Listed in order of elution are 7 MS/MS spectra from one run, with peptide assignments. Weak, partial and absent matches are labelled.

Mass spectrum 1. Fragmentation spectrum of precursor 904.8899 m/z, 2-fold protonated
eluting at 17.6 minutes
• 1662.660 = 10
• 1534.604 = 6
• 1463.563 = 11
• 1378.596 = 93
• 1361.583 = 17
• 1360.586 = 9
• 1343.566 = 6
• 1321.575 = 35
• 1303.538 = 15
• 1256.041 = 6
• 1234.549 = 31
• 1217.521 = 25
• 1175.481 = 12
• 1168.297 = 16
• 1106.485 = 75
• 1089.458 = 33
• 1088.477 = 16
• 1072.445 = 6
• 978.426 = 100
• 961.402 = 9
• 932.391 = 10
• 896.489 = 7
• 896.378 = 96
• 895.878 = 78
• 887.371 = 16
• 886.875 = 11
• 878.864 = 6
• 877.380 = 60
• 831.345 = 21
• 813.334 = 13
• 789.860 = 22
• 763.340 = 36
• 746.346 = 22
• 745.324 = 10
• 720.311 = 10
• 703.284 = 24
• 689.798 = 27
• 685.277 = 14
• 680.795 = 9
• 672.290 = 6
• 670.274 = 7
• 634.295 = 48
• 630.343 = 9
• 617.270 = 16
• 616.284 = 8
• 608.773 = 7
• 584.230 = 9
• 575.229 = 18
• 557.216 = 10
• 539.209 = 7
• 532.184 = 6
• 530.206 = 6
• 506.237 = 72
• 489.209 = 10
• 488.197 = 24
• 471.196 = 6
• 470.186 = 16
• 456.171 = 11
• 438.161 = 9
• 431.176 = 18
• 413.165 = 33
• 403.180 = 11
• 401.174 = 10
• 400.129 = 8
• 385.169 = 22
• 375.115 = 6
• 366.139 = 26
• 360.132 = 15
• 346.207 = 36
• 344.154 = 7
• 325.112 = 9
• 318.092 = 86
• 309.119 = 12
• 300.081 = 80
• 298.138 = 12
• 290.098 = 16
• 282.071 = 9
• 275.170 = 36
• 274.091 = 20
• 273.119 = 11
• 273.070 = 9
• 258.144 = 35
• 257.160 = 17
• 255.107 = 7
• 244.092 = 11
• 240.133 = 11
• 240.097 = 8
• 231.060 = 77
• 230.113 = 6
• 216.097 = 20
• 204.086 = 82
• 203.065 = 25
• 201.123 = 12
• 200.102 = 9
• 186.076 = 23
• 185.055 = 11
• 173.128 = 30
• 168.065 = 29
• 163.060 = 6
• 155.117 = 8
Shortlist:
* DDSLGSQQTNEQC(cam)AQK, probability 0.99
Labelled peaks:
| m/z | ion |
|---|---|
| 978.426 | y8 |
| 896.378 | parent-17^2 |
| 1378.596 | y12 |
| 318.092 | b3 |
| 300.081 | b3-18 |
| 895.878 | parent-18^2 |
| 231.060 | b2 |
| 1106.485 | y9 |
| 506.237 | y4 |
| 877.380 | y7 |
| 634.295 | y5 |
| 346.207 | y3 |
| 763.340 | y6 |
| 275.170 | y2 |
| 1321.575 | y11 |
| 258.144 | y2-17 |
| 1089.458 | y9-17 |
| 413.165 | b4-18 |
| 1234.549 | y10 |
| 173.128 | int. SL-28 |
| 689.798 | y12^2 |
| 203.065 | a2 |
| 1217.521 | y10-17 |
| 488.197 | b5 |
| 703.284 | b7 |
| 746.346 | y13^2 |
| 789.860 | y14^2 |
| 831.345 | b8 |
| 216.097 | int. SQ |
| 431.176 | b4 |
| 575.229 | b6 |
| 257.160 | y2-18 |
| 290.098 | a3 |
| 1088.477 | y9-18 |
| 617.270 | y5-17 |
| 470.186 | b5-18 |
| 1303.538 | b12 |
| 360.132 | int. QC(cam)A |
| 685.277 | b7-18 |
| 813.334 | b8-18 |
| 1175.481 | b11 |
| 201.123 | int. SL |
| 1463.563 | b13 |
| 403.180 | a4 |
| 244.092 | int. NE |
| 273.119 | int. GSQ |
| 557.216 | b6-18 |
| 745.324 | y6-18 |
| 1662.660 | b15 |
| 932.391 | b9 |
| 489.209 | y4-17 |
| 401.174 | int. GSQQ |
| 680.795 | y12-18^2 |
| 1360.586 | y12-18 |
| 200.102 | int. AQ |
| 961.402 | y8-17 |
| 344.154 | int. SQQ |
| 255.107 | int. GSQ-18 |
| 608.773 | y10-18^2 |
| 532.184 | int. NEQC(cam) |
| 230.113 | int. QT |
| 1534.604 | b14 |

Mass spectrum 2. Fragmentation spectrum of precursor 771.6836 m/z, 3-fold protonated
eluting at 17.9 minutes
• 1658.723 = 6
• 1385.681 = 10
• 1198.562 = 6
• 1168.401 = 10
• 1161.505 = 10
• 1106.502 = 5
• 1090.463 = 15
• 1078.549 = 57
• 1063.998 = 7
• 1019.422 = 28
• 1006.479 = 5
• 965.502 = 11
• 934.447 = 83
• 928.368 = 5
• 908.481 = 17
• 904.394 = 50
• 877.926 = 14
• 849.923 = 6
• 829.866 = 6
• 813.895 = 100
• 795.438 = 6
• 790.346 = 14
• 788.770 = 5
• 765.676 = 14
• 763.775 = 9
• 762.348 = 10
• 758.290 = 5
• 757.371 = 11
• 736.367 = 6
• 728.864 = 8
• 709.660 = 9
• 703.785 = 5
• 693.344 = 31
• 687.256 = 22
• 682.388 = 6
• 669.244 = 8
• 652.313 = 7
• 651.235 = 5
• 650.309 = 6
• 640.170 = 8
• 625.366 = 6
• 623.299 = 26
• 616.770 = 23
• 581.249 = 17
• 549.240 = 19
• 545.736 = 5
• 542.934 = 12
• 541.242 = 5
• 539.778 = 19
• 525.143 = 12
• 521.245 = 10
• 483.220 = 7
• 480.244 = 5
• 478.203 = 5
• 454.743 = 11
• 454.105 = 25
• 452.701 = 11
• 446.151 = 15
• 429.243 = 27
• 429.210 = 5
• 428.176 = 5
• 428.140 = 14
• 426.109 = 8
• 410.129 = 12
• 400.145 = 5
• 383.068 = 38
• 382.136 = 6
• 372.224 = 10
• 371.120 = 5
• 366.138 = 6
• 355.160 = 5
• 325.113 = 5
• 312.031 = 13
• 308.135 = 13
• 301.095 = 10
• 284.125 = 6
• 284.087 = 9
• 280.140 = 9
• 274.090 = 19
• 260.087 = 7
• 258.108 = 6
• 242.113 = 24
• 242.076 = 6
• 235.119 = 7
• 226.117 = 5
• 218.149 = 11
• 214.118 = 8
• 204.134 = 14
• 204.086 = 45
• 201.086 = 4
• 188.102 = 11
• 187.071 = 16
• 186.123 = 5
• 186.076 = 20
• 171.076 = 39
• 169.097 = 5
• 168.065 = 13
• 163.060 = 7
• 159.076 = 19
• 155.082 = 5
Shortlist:
* EGPSGSGDSQLSASSRSESGRM(ox)K, probability 0.40
Labelled peaks:
| m/z | ion |
|---|---|
| 813.895 | y15^2 |
| 242.113 | int. GPS |
| 687.256 | b8 |
| 159.076 | a2 |
| 187.071 | b2 |
| 765.676 | parent-18^3 |
| 709.660 | y21^3 |
| 669.244 | b8-18 |
| 1063.998 | y21^2 |
| 260.087 | int. SGD |
| 242.076 | int. SGD-18 |
| 284.125 | b3 |
| 428.176 | b5 |

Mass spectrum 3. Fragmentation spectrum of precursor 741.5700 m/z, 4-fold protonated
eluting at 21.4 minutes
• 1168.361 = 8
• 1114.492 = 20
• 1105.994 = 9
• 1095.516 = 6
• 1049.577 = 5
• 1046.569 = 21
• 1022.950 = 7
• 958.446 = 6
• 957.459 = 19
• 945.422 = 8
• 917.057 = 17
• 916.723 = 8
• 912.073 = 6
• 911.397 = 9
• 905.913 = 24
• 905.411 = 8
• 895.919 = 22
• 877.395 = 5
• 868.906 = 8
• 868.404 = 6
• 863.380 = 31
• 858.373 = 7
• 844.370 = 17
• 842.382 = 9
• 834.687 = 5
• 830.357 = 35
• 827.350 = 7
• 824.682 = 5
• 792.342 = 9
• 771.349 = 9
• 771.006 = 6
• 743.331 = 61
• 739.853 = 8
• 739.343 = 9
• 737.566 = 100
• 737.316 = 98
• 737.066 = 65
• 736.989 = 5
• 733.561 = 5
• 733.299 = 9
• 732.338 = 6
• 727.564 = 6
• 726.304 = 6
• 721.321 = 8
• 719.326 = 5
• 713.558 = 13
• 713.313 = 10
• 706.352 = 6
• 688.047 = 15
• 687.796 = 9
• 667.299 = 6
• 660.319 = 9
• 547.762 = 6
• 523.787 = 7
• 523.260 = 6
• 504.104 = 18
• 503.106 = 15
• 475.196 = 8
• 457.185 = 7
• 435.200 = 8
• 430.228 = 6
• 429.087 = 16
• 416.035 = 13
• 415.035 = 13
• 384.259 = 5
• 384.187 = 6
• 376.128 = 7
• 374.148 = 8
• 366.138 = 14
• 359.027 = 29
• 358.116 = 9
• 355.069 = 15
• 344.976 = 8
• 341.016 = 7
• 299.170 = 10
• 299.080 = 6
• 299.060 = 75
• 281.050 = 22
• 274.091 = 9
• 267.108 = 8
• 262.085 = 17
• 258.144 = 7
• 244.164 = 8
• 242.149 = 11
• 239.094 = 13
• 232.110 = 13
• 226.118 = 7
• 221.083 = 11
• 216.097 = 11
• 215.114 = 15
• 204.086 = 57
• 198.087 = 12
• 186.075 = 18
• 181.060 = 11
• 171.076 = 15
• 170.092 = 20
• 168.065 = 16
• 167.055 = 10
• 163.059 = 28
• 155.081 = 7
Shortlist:
* GGTC(cam)VNM(ox)PSGPHC(cam)LC(cam)PQHLTGNHC(cam)QK, probability 0.90
Labelled peaks:
| m/z | ion |
|---|---|
| 737.566 | parent-17^4 M+1 |
| 737.316 | parent-17^4 |
| 737.066 | parent-18^4 |
| 743.331 | y6 |
| 830.357 | y21^3 |
| 863.380 | y22^3 |
| 1114.492 | y19^2 |
| 957.459 | y8 |
| 917.057 | y23^3 M+1 |
| 844.370 | y7 |
| 688.047 | y23^4 M+1 |
| 198.087 | b3-18 |
| 216.097 | b3 |
| 792.342 | y20^3 |
| 687.796 | y23^4 |
| 1105.994 | y19-17^2 |
| 358.116 | b4-18 |
| 660.319 | y11^2 |
| 945.422 | y15^2 |
| 475.196 | b5 |
| 435.200 | y3 |
| 916.723 | y23^3 |
| 374.148 | int. C(cam)VN |
| 457.185 | b5-18 |
| 827.350 | y7-17 |
| 376.128 | b4 |
| 258.144 | y2-17 |
| 547.762 | y9^2 |
| 726.304 | y6-17 |

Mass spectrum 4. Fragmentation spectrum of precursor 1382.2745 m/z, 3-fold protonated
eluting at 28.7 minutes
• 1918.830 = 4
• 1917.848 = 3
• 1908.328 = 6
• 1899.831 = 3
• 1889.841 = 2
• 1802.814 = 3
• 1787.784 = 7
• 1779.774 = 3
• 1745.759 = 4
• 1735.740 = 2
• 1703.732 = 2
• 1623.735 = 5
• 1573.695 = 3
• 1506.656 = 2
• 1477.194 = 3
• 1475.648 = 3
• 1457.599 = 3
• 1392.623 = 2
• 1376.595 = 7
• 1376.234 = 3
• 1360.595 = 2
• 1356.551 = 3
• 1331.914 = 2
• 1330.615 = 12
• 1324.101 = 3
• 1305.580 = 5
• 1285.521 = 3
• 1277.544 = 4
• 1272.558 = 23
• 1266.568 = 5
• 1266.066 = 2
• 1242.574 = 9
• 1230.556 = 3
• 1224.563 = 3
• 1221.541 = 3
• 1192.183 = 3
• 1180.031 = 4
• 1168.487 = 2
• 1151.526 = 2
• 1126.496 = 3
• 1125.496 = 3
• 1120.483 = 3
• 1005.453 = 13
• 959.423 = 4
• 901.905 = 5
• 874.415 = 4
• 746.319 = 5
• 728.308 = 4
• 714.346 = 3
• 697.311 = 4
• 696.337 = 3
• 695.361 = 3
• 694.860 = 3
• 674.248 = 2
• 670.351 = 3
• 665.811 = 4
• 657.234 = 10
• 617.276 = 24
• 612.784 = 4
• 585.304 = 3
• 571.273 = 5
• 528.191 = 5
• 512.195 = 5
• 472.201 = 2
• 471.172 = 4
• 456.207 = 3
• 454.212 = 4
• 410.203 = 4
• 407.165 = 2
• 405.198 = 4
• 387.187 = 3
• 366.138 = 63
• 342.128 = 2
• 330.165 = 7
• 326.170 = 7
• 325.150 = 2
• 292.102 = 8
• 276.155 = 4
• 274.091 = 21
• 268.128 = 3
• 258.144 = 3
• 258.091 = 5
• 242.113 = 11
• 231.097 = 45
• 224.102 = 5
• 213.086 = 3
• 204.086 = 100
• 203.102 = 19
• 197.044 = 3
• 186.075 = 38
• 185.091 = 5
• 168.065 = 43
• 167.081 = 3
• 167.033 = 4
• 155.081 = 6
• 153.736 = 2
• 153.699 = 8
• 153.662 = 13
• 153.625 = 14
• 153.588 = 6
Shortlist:
* TEVPGSPAGTEGNC(cam)QEATGPSTVDTQNEPLDMKEPDEEK, probability 0.99
Labelled peaks:
| m/z | ion |
|---|---|
| 231.097 | b2 |
| 617.276 | y5 |
| 1272.558 | y36^3 |
| 203.102 | y3^2 |
| 1005.453 | y8 |
| 1330.615 | y11 |
| 242.113 | int. PGS |
| 1787.784 | y33^2 |
| 1376.595 | parent-17^3 |
| 330.165 | b3 |
| 326.170 | int. EVP |
| 1908.328 | y36^2 |
| 1266.568 | y23^2 M+1 |
| 746.319 | y6 |
| 1305.580 | y37^3 |
| 901.905 | y15^2 |
| 224.102 | int. PGS-18 |
| 571.273 | b6 |
| 728.308 | y6-18 |
| 405.198 | y3 |
| 665.811 | y11^2 |
| 1180.031 | y21^2 |
| 959.423 | y16^2 |
| 276.155 | y2 |
| 410.203 | int. PGSPA |
| 874.415 | y7 |
| 471.172 | int. EPDE |
| 585.304 | int. PLDMK |
| 1802.814 | y15 |
| 387.187 | y3-18 |
| 258.144 | y2-18 |
| 1899.831 | y16-18 |
| 1917.848 | y16 |
| 1230.556 | y22^2 |
| 213.086 | b2-18 |
| 1573.695 | y13 |
| 714.346 | int. PLDMKE |
| 1120.483 | y9 |
| 456.207 | int. PAGTE |
| 1221.541 | y22-18^2 |
| 1151.526 | y20^2 |
| 1703.732 | y31^2 |
| 342.128 | int. EPD |
| 1266.066 | y23^2 |

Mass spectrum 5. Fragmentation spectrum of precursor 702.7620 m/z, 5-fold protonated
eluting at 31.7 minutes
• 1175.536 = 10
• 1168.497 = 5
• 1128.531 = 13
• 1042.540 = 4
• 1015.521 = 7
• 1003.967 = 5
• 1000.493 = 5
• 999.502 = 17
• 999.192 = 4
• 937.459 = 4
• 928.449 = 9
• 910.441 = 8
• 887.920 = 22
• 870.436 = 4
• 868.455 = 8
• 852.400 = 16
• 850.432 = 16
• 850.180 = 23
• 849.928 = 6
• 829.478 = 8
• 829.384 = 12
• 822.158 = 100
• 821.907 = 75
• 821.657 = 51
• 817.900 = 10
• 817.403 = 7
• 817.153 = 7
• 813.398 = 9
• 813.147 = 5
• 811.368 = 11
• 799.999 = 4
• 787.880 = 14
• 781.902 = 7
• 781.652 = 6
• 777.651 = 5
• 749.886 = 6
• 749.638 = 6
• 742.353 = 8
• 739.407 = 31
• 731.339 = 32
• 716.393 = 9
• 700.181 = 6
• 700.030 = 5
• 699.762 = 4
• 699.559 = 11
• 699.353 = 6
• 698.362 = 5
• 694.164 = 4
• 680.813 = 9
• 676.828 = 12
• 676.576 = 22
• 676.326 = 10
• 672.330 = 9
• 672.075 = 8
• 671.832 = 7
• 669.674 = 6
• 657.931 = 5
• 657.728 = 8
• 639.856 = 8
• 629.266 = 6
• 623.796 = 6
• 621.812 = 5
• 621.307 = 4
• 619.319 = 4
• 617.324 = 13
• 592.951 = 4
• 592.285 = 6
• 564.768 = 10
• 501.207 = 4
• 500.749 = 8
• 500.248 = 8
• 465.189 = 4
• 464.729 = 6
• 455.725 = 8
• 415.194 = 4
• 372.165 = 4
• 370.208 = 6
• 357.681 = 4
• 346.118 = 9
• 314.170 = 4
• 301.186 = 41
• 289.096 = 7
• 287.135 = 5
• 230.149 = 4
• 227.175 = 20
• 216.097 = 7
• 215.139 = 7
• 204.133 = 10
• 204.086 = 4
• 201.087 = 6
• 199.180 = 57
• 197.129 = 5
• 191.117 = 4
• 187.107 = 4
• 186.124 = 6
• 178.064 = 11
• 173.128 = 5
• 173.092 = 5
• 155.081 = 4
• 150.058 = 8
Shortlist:
* IIC(cam)QGFTGKQGTFHSQQALEYGTKLVGGTTPGK, probability 0.90
Labelled peaks:
| m/z | ion |
|---|---|
| 199.180 | a2 |
| 301.186 | y3 |
| 227.175 | b2 |
| 617.324 | y7 |
| 699.559 | parent-17^5 M+1 |
| 204.133 | y2 |
| 716.393 | y8 |
| 829.478 | y9 |
| 639.856 | y13^2 |
| 186.124 | y2-18 |
| 699.353 | parent-17^5 |
| 187.107 | y2-17 |
| 699.762 | parent-17^5 M+2 |

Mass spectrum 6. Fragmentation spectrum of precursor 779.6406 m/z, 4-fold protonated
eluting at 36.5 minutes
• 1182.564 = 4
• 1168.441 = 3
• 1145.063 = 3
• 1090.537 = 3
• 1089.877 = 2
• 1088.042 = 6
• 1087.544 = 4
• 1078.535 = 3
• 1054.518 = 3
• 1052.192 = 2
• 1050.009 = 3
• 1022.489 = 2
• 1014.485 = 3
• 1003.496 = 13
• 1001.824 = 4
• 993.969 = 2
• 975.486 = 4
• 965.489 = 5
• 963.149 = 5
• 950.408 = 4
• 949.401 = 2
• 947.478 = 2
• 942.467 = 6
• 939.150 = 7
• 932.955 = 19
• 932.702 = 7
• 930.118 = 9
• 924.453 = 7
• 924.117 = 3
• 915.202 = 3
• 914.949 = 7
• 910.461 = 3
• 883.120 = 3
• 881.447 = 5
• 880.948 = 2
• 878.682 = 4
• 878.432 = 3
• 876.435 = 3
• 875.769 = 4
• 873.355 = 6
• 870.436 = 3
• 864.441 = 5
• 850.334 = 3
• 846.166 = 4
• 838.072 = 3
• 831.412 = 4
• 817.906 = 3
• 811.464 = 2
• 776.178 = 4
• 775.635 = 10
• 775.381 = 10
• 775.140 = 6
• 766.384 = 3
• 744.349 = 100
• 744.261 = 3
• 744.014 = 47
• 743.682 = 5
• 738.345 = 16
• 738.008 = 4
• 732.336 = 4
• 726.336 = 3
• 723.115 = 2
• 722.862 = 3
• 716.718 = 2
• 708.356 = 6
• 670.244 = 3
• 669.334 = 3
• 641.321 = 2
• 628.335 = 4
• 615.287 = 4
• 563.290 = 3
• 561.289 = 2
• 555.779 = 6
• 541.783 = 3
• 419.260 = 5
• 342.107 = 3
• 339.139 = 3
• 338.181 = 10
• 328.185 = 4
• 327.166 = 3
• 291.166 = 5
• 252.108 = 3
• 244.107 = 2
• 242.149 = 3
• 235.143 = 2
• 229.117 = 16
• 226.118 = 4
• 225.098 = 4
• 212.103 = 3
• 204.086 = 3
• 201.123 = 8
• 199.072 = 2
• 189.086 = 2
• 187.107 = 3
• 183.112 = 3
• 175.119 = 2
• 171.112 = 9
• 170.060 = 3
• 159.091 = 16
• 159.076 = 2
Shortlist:
* LDVYLSHNPAGTSVQNMFHWTQAVKSGK, probability 0.90
Labelled peaks:
| m/z | ion |
|---|---|
| 159.091 | imm W |
| 229.117 | b2 |
| 1003.496 | y18^2 |
| 338.181 | int. LSH |
| 775.381 | parent-17^4 |
| 775.635 | parent-17^4 M+1 |
| 930.118 | y25^3 |
| 201.123 | a2 |
| 924.453 | y16^2 |
| 775.140 | parent-18^4 |
| 1088.042 | y20^2 M+1 |
| 942.467 | b8 |
| 555.779 | b10^2 |
| 963.149 | y26^3 |
| 419.260 | y4 |
| 291.166 | y3 |
| 328.185 | b3 |
| 875.769 | y24^3 |
| 1087.544 | y20^2 |
| 226.118 | int. PAG |
| 831.412 | y14^2 |
| 838.072 | y23^3 |
| 669.334 | y18^3 |
| 1078.535 | y20-18^2 |
| 327.166 | int. PAGT |
| 187.107 | y2-17 |
| 339.139 | int. SHN |
| 880.948 | y15^2 |
| 1022.489 | b9-17 |

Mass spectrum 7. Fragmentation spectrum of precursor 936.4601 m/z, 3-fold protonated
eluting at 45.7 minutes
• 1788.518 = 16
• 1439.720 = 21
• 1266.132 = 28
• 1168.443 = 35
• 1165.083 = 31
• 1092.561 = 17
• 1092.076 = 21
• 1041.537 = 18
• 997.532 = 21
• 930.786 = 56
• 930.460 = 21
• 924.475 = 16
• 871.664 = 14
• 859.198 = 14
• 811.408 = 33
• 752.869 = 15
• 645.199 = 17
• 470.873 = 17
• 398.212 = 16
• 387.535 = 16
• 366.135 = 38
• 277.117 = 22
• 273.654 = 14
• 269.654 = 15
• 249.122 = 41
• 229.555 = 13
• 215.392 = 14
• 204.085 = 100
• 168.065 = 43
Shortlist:
* FETTM(ox)TSWGLVVSSINNIAENVNHK, probability 0.90
Labelled peaks:
| m/z | ion |
|---|---|
| 930.786 | parent-17^3 |
| 249.122 | a2 |
| 811.408 | y7 |
| 1165.083 | y21^2 |
| 1266.132 | y23^2 |
| 277.117 | b2 |
| 1439.720 | y13 |
| 930.460 | parent-18^3 |
| 997.532 | y18^2 |
| 924.475 | y8 |
| 398.212 | y3 |

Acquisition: Cleaved with trypsin. The fragments were produced by HCD.